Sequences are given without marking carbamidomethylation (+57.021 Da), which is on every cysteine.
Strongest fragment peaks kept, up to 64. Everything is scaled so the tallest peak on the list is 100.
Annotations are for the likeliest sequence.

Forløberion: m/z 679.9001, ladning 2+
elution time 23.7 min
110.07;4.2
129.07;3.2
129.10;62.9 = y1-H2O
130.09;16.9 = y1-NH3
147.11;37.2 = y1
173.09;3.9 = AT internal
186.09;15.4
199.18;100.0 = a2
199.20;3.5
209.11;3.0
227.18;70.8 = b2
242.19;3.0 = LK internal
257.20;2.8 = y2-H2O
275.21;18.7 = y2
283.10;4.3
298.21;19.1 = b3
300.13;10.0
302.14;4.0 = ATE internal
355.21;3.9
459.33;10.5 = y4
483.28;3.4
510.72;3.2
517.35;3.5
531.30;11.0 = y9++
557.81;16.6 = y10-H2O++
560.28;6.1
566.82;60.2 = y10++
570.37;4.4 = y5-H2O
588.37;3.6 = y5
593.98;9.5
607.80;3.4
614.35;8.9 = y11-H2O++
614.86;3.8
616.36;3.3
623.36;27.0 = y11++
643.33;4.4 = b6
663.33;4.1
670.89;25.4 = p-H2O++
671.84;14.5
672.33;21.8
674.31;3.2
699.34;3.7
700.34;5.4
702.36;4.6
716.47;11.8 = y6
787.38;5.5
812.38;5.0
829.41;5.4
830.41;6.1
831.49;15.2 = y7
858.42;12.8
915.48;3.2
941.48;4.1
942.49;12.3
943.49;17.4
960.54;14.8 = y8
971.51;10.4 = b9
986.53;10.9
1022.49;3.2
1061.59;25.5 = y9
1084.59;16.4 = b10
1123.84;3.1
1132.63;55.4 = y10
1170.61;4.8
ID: LLATEDKEALKK (confidence 0.99)
Modifications: none
Calculated monoisotopic mass: 1357.7817 Da
Mass error: +2.9 ppm
Explained intensity: 74%
Protein match: Poly [ADP-ribose] polymerase 1 (PARP1, P09874)
Protein positions: 186-197

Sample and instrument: The biological source of the sample is Homo sapiens. Sample details: treatment: SP1 motif DNA; method: label-free; reduction/alkylation: TCEP and MMTS. The spectra were recorded with HCD fragmentation.